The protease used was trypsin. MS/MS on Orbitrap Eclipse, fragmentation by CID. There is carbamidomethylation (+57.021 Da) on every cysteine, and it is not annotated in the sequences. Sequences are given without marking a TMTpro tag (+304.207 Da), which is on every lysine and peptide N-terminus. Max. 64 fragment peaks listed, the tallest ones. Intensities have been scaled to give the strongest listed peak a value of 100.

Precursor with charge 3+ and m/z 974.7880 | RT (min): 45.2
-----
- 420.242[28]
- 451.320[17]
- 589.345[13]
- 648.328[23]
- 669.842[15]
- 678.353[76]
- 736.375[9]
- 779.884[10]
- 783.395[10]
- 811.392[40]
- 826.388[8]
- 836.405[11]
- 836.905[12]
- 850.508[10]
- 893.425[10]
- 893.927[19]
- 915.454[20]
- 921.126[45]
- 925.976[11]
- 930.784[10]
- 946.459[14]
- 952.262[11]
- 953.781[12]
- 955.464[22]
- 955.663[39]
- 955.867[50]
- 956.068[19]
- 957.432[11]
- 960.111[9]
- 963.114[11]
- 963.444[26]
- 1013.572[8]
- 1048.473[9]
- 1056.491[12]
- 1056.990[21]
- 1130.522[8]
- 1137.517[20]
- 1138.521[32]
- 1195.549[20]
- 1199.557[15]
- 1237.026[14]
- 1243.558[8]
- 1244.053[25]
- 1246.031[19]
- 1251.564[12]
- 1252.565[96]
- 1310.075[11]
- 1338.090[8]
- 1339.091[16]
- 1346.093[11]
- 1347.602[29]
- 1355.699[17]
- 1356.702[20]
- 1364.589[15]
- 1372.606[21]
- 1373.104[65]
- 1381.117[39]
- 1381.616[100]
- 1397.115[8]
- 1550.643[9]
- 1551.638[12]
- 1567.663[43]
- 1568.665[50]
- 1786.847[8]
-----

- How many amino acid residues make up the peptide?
  The peptide is 18 residues long.

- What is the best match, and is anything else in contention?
  DNNYYYNNSDNNNYNERK (0.99)

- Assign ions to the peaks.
  420.242: b1+
451.320: y1+
648.328: b3+
669.842: y8-NH3++
678.353: y8++
783.395: a4+
811.392: b4+
836.405: y11++
836.905: y11++ isotope
850.508: y4+
893.425: y12++
893.927: y12++ isotope
957.432: b5-NH3+
1013.572: y5+
1056.491: y14++
1056.990: y14++ isotope
1137.517: b6+
1243.558: y17-NH3++
1251.564: b7+
1347.602: b8-H2O+
1355.699: y8+
1356.702: y8+ isotope
1550.643: b10-NH3+
1551.638: b10-NH3+ isotope
1567.663: b10+
1568.665: b10+ isotope